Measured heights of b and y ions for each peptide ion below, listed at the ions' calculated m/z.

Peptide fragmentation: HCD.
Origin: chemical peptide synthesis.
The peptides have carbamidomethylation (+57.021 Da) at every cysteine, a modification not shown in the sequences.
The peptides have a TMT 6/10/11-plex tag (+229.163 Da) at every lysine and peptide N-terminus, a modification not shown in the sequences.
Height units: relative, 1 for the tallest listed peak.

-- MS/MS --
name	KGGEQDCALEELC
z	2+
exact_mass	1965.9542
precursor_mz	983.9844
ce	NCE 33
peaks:
179.048 0.38 <y1>; 292.133 0.23 <y2>; 421.175 0.02 <y3>; 537.303 0.50 <b6 2+>
550.218 0.01 <y4>; 587.428 0.09 <b1>; 617.319 0.38 <b7 2+>; 644.450 0.02 <b2>
652.837 0.83 <b8 2+>; 701.471 0.01 <b3>; 709.379 0.62 <b9 2+>; 773.900 0.89 <b10 2+>
830.514 0.05 <b4>; 838.422 1.00 <b11 2+>; 894.964 0.18 <b12 2+>; 958.572 0.03 <b5>
1073.599 0.09 <b6>; 1233.630 0.03 <b7>; 1304.667 0.06 <b8>; 1417.751 0.04 <b9>
1546.794 0.02 <b10>; 1675.836 0.01 <b11>

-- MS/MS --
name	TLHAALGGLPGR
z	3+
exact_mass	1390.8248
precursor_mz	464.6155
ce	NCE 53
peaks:
175.119 0.15 <y1>; 232.140 0.02 <y2>; 291.184 0.18 <b3 2+>; 326.703 0.02 <b4 2+>
329.193 0.12 <y3>; 331.218 0.90 <b1>; 444.302 1.00 <b2>; 499.299 0.02 <y5>
556.320 0.08 <y6>; 581.361 0.06 <b3>; 669.404 0.02 <y7>

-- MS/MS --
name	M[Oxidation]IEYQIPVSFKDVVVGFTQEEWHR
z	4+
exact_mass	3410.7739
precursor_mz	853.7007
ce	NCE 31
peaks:
175.119 0.06 <y1>; 490.290 0.03 <b2>; 493.228 0.03 <y7 2+>; 498.257 0.06 <y3>
595.273 0.08 <y9 2+>; 619.332 0.28 <b3>; 627.300 0.03 <y4>; 644.807 0.03 <y10 2+>
756.342 0.06 <y5>; 782.396 0.14 <b4>; 797.088 0.19 <y18 3+>; 834.783 0.06 <y19 3+>
884.401 0.06 <y6>; 910.454 0.53 <b5>; 963.526 0.06 <b12 2+>; 985.449 0.11 <y7>
1013.060 0.06 <b13 2+>; 1023.538 0.31 <b6>; 1053.552 0.06 <y15 2+>; 1062.594 0.11 <b14 2+>
1097.068 0.14 <y16 2+>; 1112.129 0.06 <b15 2+>; 1132.517 0.06 <y8>; 1140.639 0.06 <b16 2+>
1146.602 0.08 <y17 2+>; 1189.538 0.22 <y9>; 1195.129 1.00 <y18 2+>; 1251.671 0.06 <y19 2+>
1288.607 0.14 <y10>; 1387.675 0.06 <y11>

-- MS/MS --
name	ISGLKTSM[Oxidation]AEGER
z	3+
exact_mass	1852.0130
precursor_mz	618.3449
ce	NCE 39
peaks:
175.119 1.00 <y1>; 304.162 0.04 <y2>; 343.254 0.49 <b1>; 361.183 0.77 <y3>
430.286 0.18 <b2>; 479.328 0.32 <b5 2+>; 487.308 0.16 <b3>; 490.226 0.07 <y4>
529.852 0.17 <b6 2+>; 561.263 0.19 <y5>; 573.368 0.34 <b7 2+>; 600.392 0.17 <b4>
646.886 0.08 <b8 2+>; 682.405 0.04 <b9 2+>; 712.374 0.01 <y11 2+>; 746.926 0.06 <b10 2+>
755.890 0.06 <y12 2+>; 775.437 0.04 <b11 2+>; 839.958 0.05 <b12 2+>; 896.378 0.01 <y8>

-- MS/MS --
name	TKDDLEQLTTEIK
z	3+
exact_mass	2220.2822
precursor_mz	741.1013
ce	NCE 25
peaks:
331.218 0.02 <b1>; 376.276 0.33 <y1>; 402.255 0.33 <b3 2+>; 410.753 0.02 <y5 2+>
459.768 0.71 <b4 2+>; 467.295 0.01 <y6 2+>; 489.360 0.36 <y2>; 516.310 0.08 <b5 2+>
531.324 0.02 <y7 2+>; 580.832 0.35 <b6 2+>; 618.402 0.26 <y3>; 644.861 0.81 <b7 2+>
701.403 1.00 <b8 2+>; 719.450 0.65 <y4>; 751.927 0.60 <b9 2+>; 802.451 0.19 <b10 2+>
820.498 0.62 <y5>; 866.972 0.50 <b11 2+>; 918.530 0.03 <b4>; 923.514 0.24 <b12 2+>
933.582 0.18 <y6>; 1031.614 0.04 <b5>; 1061.640 0.10 <y7>; 1160.656 0.07 <b6>
1190.683 0.03 <y8>; 1288.715 0.03 <b7>; 1303.767 0.17 <y9>; 1401.799 0.03 <b8>
1418.794 0.07 <y10>

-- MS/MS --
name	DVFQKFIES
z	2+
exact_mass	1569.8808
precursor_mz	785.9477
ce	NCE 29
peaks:
345.197 0.19 <b1>; 444.266 0.14 <b2>; 538.829 0.23 <b5 2+>; 591.334 0.07 <b3>
612.363 0.47 <b6 2+>; 668.905 0.77 <b7 2+>; 733.426 1.00 <b8 2+>; 852.503 0.07 <y5>
980.561 0.05 <y6>; 1127.630 0.09 <y7>; 1226.698 0.05 <y8>

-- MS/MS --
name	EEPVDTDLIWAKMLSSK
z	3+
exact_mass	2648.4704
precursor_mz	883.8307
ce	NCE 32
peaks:
359.213 0.49 <b1>; 376.276 0.25 <y1>; 463.308 0.22 <y2>; 488.255 1.00 <b2>
550.340 0.41 <y3>; 576.365 0.20 <y6 2+>; 585.308 0.08 <b3>; 611.883 0.27 <y7 2+>
663.424 0.31 <y4>; 684.377 0.20 <b4>; 704.923 0.51 <y8 2+>; 761.465 0.16 <y9 2+>
794.464 0.47 <y5>; 799.404 0.67 <b5>; 818.007 0.47 <y10 2+>; 875.521 0.10 <y11 2+>
900.451 0.06 <b6>; 926.044 0.43 <y12 2+>; 928.514 0.37 <b12 2+>; 983.558 0.12 <y13 2+>
994.034 0.22 <b13 2+>; 1015.478 0.80 <b7>; 1033.092 0.04 <y14 2+>; 1050.576 0.20 <b14 2+>
1081.618 0.63 <y15 2+>; 1094.092 0.08 <b15 2+>; 1128.562 0.43 <b8>; 1137.608 0.12 <b16 2+>
1146.140 0.14 <y16 2+>; 1151.722 0.24 <y6>; 1222.759 0.33 <y7>; 1241.646 0.39 <b9>
1408.839 0.35 <y8>; 1427.726 0.10 <b10>; 1498.763 0.12 <b11>; 1521.923 0.08 <y9>
1635.007 0.02 <y10>

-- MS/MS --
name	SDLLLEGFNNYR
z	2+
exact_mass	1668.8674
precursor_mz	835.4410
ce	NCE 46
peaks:
175.119 0.27 <y1>; 317.202 0.12 <b1>; 338.182 0.09 <y2>; 432.229 1.00 <b2>
452.225 0.03 <y3>; 545.313 0.49 <b3>; 566.268 0.02 <y4>; 658.397 0.44 <b4>
713.337 0.01 <y5>; 770.358 0.10 <y6>; 771.481 0.11 <b5>; 899.401 0.02 <y7>
900.524 0.05 <b6>; 957.545 0.06 <b7>; 1012.485 0.02 <y8>; 1238.653 0.03 <y10>

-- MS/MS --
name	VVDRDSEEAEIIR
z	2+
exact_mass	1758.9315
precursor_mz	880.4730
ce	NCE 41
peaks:
175.119 1.00 <y1>; 288.203 0.13 <y2>; 329.239 0.29 <b1>; 401.287 0.27 <y3>
428.307 0.13 <b2>; 543.334 0.42 <b3>; 580.293 0.14 <b8 2+>; 601.367 0.28 <y5>
609.310 0.36 <y10 2+>; 615.812 0.11 <b9 2+>; 680.333 0.79 <b10 2+>; 730.409 0.15 <y6>
736.875 0.14 <b11 2+>; 814.462 0.12 <b5>; 946.484 0.41 <y8>; 1159.579 0.15 <b8>
1359.659 0.50 <b10>; 1585.827 0.11 <b12>

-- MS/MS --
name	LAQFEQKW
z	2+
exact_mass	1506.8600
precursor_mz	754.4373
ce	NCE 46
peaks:
343.254 1.00 <b1>; 414.291 0.76 <b2>; 542.350 0.78 <b3>; 562.355 0.23 <y2>
689.418 0.22 <b4>; 690.414 0.21 <y3>; 818.461 0.20 <b5>; 819.456 0.17 <y4>
946.520 0.08 <b6>; 966.525 0.06 <y5>; 1165.620 0.04 <y7>

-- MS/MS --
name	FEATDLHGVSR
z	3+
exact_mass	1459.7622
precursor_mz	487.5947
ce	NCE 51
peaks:
175.119 0.61 <y1>; 262.151 0.15 <y2>; 278.154 0.16 <y5 2+>; 361.219 0.07 <y3>
377.239 0.56 <b1>; 418.241 1.00 <y4>; 506.281 0.95 <b2>; 555.300 0.16 <y5>
577.318 0.33 <b3>; 668.384 0.05 <y6>; 678.366 0.09 <b4>; 793.393 0.31 <b5>